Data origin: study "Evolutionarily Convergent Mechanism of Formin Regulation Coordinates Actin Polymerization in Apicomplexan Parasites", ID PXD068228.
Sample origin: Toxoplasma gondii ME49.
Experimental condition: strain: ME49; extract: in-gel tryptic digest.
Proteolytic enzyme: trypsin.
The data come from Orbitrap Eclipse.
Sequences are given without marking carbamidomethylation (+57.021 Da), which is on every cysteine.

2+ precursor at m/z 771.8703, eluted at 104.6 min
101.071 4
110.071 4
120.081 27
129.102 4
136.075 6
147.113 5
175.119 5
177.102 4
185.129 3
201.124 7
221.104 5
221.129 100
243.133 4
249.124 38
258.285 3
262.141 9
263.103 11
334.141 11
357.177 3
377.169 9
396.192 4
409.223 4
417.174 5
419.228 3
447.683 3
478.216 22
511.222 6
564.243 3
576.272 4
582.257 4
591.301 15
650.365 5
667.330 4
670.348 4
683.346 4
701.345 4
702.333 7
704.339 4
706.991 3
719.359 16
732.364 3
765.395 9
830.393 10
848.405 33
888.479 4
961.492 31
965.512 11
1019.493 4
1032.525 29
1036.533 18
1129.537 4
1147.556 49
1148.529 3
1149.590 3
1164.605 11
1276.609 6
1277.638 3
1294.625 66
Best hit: TFFDALEQLTDDK
Est. probability: 0.99
Elemental formula: C69H103N15O25 | Theoretical neutral mass: 1541.7250 Da | Precursor mass error: +0.7 ppm | Matched intensity: 78% | Backbone bonds with an ion: 11 of 12 | Measured neutral mass: 1541.726 Da | Residues whose order the peaks leave open: T1-F2
Marked peaks:
101.071 4 imm. Q
110.071 4 ?
120.081 27 imm. F
129.102 4 y1-H2O
136.075 6 ?
147.113 5 y1
175.119 5 ?
177.102 4 ?
185.129 3 int(AL)
201.124 7 ?
221.104 5 ?
221.129 100 a2
243.133 4 int(LE)
249.124 38 b2
258.285 3 ?
262.141 9 y2
263.103 11 int(FD)
334.141 11 int(FDA)
357.177 3 ?
377.169 9 y3
396.192 4 b3
409.223 4 ?
417.174 5 ?
419.228 3 ?
447.683 3 ?
478.216 22 y4
511.222 6 b4
564.243 3 b5-H2O
576.272 4 ?
582.257 4 b5
591.301 15 y5
650.365 5 ?
667.330 4 ?
670.348 4 ?
683.346 4 ?
701.345 4 y6-H2O
702.333 7 y6-NH3
704.339 4 ?
706.991 3 ?
719.359 16 y6
732.364 3 ?
765.395 9 ?
830.393 10 y7-H2O
848.405 33 y7
888.479 4 ?
961.492 31 y8
965.512 11 ?
1019.493 4 ?
1032.525 29 y9
1036.533 18 ?
1129.537 4 y10-H2O
1147.556 49 y10
1148.529 3 ?
1149.590 3 ?
1164.605 11 ?
1276.609 6 y11-H2O
1277.638 3 ?
1294.625 66 y11